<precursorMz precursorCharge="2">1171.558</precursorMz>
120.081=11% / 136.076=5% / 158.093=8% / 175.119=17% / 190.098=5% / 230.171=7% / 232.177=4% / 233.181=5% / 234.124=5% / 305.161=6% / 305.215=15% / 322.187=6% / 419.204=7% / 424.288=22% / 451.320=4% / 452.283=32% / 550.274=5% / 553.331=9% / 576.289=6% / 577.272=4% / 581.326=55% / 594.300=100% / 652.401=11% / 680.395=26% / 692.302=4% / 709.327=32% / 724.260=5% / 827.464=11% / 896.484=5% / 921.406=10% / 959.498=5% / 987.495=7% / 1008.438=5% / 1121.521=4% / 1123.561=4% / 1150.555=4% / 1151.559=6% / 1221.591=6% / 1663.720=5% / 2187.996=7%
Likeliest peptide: [TMTpro]-FEVFC[Carbamidomethyl]YALSPDDGTNFR
Confidence: 0.99
Other candidates: none close
Molecular formula: C100[13C]7H153N23[15N]2O32S
Theoretical neutral mass: 2341.1010 Da
Explained intensity: 86%
Bonds covered: 13 of 16
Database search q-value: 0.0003
Organism: Rattus norvegicus
Neutral mass: 2341.101 Da
Matched peaks:
imm F 120.081
imm Y 136.076
y1-NH3 158.093
y1 175.119
y2-NH3 305.161
cleaved tag 305.215
y2 322.187
y3-NH3 419.204
a1 424.288
b1 452.283
a2 553.331
y5-H2O 576.289
y5-NH3 577.272
b2 581.326
y5 594.300
a3 652.401
b3 680.395
y6-NH3 692.302
y6 709.327
b4 827.464
y8 921.406
a5 959.498
b5 987.495
y9 1008.438
y10 1121.521
b6 1150.555
b7 1221.591

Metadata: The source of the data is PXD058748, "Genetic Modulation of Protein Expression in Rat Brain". The biological material was derived from Rattus norvegicus. Conditions of this sample: material: whole brain. Protein digestion was performed with trypsin. Instrument: Orbitrap Fusion; fragmentation: HCD.